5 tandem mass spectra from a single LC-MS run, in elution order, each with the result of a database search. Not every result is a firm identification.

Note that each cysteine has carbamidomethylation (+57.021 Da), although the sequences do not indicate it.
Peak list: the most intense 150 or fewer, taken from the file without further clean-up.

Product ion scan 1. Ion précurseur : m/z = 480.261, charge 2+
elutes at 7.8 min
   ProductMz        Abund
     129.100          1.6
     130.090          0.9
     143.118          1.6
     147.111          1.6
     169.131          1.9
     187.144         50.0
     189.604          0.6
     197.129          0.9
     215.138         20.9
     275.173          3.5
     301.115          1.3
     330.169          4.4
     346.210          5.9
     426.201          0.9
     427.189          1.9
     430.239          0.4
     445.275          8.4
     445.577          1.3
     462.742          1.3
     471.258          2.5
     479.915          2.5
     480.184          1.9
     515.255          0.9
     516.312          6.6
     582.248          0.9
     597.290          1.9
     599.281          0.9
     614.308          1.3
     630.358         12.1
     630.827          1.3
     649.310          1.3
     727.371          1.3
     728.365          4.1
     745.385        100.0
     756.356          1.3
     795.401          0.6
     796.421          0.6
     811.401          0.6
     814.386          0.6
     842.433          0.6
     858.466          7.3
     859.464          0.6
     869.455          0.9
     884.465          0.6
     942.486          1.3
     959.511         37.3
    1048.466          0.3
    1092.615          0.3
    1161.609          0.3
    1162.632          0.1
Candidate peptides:
#1 TLDNAVAGAK 99%
Calculated mass: 958.5084 Da
Explained peaks: 129.100 (y1-H2O), 147.111 (y1), 187.144 (a2), 197.129 (b2-H2O), 215.138 (b2), 275.173 (y3), 301.115 (internal DNA), 330.169 (b3), 346.210 (y4), 426.201 (b4-H2O), 427.189 (b4-NH3), 445.275 (y5), 471.258 (parent-H2O 2+), 516.312 (y6), 597.290 (b6-NH3), 614.308 (b6), 630.358 (y7), 727.371 (y8-H2O), 728.365 (y8-NH3), 745.385 (y8), 795.401 (b9-H2O), 858.466 (y9), 859.464 (y9 M+1), 959.511 (parent)

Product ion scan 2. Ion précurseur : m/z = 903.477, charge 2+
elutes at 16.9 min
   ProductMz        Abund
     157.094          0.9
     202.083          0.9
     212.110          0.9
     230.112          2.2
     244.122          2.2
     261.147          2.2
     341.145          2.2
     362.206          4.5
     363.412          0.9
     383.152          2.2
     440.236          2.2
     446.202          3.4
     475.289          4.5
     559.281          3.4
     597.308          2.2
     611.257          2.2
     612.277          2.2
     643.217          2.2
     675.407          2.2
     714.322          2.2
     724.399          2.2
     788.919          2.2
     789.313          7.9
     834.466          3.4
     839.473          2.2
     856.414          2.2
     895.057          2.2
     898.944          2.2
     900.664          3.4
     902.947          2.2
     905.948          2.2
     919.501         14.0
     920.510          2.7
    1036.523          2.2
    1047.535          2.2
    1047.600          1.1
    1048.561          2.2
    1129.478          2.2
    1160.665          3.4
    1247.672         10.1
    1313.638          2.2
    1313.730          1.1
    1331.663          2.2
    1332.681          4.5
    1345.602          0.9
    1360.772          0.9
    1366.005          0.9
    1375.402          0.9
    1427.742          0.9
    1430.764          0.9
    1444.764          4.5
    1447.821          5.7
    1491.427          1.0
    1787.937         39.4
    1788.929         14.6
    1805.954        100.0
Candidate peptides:
#1 QTESLSLDKETVLTNK 90%
Calculated mass: 1804.9418 Da
Explained peaks: 230.112 (b2), 341.145 (b3-H2O), 362.206 (y3), 475.289 (y4), 559.281 (b5), 675.407 (y6), 724.399 (y13 2+), 788.919 (y14 2+), 856.414 (b8-H2O), 1160.665 (y10), 1247.672 (y11), 1313.638 (b12-H2O), 1331.663 (b12), 1360.772 (y12), 1427.742 (b13-NH3), 1430.764 (y13-NH3), 1444.764 (b13), 1447.821 (y13), 1805.954 (parent)

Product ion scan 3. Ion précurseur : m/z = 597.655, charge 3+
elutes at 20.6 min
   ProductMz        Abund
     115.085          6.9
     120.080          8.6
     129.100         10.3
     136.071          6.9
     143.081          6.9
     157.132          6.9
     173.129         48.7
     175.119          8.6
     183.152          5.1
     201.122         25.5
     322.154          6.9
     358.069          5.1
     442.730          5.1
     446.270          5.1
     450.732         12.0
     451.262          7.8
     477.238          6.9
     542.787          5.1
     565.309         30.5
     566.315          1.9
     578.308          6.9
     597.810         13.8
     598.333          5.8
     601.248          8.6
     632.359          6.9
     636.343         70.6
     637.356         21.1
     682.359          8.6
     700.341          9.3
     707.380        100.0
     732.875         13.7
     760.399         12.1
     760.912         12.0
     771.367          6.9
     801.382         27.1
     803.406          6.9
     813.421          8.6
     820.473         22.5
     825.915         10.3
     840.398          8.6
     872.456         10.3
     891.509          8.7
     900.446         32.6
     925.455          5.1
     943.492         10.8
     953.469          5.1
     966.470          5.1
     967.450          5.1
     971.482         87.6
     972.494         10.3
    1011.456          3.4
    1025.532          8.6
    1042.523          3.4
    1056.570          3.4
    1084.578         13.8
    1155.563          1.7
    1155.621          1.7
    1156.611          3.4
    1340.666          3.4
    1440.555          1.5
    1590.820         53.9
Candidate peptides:
#1 SLANSRGDVALAANYIR 99%
Calculated mass: 1789.9435 Da
Explained peaks: 115.085 (internal AA-CO), 143.081 (internal AA), 173.129 (a2), 175.119 (y1), 201.122 (b2), 450.732 (b9 2+), 451.262 (y3), 477.238 (b10-H2O 2+), 542.787 (b11 2+), 565.309 (y4), 566.315 (y4 M+1), 578.308 (b12 2+), 636.343 (y5), 707.380 (y6), 760.399 (y14 2+), 801.382 (b8), 820.473 (y7), 872.456 (a9), 891.509 (y8), 900.446 (b9), 943.492 (a10), 953.469 (b10-H2O), 971.482 (b10), 1056.570 (a11), 1084.578 (b11), 1155.621 (b12), 1340.666 (b14), 1590.820 (y15)

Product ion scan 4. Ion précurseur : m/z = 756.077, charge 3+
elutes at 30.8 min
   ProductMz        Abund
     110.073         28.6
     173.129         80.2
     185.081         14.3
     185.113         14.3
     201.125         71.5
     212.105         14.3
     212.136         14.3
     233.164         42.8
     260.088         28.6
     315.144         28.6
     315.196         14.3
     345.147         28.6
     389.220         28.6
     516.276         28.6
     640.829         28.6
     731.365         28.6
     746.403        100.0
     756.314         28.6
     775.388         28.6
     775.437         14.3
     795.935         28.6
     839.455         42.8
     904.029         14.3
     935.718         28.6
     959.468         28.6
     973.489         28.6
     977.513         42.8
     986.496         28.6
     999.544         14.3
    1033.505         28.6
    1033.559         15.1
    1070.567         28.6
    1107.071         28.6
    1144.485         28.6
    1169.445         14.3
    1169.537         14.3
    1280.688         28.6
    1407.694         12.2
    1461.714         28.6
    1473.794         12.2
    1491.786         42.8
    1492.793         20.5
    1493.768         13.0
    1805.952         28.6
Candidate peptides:
#1 TVLFQSVPNPLLDEKQFYK 90%
Calculated mass: 2265.2045 Da
Explained peaks: 173.129 (a2), 201.125 (b2), 212.105 (internal PN), 389.220 (internal LFQ), 746.403 (y12 2+), 775.437 (b7), 795.935 (y13 2+), 839.455 (y14 2+), 1033.559 (y17 2+), 1070.567 (y8), 1280.688 (y10), 1473.794 (y12-H2O), 1491.786 (y12), 1492.793 (y12 M+1), 1805.952 (y15)

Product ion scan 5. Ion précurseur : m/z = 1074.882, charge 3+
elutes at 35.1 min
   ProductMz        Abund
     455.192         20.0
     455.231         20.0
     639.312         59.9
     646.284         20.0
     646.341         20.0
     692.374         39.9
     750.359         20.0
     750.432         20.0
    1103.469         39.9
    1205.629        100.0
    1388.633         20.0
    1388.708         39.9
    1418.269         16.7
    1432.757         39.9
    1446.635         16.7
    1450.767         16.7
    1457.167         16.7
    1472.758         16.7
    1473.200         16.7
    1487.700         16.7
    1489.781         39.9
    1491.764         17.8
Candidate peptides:
#1 ERPGAGAPPGQSGPEVFVGNLPFSVSWQNLK 60%
Explained peaks: 639.312 (b7), 1205.629 (y10), 1388.633 (b15), 1432.757 (y12), 1472.758 (y13-NH3), 1473.200 (b29-H2O 2+), 1487.700 (b16), 1489.781 (y13)

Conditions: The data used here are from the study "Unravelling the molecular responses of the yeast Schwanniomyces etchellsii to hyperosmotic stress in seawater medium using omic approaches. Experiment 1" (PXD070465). Sample details: organism: Schwanniomyces etchellsii; strain: CECT 11406; material: yeast cells. The protease used was trypsin. Measurements were performed with TripleTOF 6600+ as the instrument.